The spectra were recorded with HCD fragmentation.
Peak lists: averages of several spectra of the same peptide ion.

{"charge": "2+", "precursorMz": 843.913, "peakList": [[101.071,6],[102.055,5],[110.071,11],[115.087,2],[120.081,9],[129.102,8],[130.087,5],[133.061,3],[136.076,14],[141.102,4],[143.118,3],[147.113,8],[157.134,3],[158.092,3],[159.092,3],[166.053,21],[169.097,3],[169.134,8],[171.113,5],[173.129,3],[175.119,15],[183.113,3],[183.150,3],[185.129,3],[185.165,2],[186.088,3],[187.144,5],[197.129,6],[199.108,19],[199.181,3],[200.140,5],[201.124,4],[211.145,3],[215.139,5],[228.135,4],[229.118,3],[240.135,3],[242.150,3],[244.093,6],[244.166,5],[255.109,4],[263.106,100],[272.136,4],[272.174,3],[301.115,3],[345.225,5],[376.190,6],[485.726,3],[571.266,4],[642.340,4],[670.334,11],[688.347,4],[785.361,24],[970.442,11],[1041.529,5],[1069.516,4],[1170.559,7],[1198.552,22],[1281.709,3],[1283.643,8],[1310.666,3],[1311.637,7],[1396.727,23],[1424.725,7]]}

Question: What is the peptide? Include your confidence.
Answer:
  DRPMAVN[+0.9840]GQVEILPM[+15.9949] (very high, 99%)

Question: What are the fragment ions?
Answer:
- 101.071: immonium Q
- 102.055: immonium E
- 143.118: int(AV-CO)
- 158.092: int(GQ-CO)
- 166.053: y1
- 171.113: int(AV)
- 183.150: int(LP-CO)
- 186.088: int(GQ)
- 199.108: y2-CH4SO
- 200.140: int(QV-CO)
- 201.124: int(VE-CO)
- 211.145: int(LP)
- 228.135: int(QV)
- 229.118: int(VE)
- 255.109: b2-NH3
- 263.106: y2
- 272.136: b2
- 301.115: int(N[+0.9840]GQ)
- 376.190: y3
- 485.726: b9++
- 571.266: b5
- 642.340: a6
- 670.334: b6
- 785.361: b7
- 970.442: b9
- 1041.529: a10
- 1069.516: b10
- 1170.559: a11
- 1198.552: b11
- 1283.643: a12
- 1311.637: b12
- 1396.727: a13
- 1424.725: b13

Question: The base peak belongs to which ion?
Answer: You are looking at y2 at m/z 263.106, which corresponds to the last 2 residues (PM), charge 1+.

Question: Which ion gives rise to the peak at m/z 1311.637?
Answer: The peak at m/z 1311.637 comes from b12, that is, the first 12 residues (DRPMAVNGQVEI), charge 1+.

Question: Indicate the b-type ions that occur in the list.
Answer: b2, b5, b6, b7, b9, b10, b11, b12 and b13.

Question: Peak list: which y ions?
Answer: y1, y2 and y3.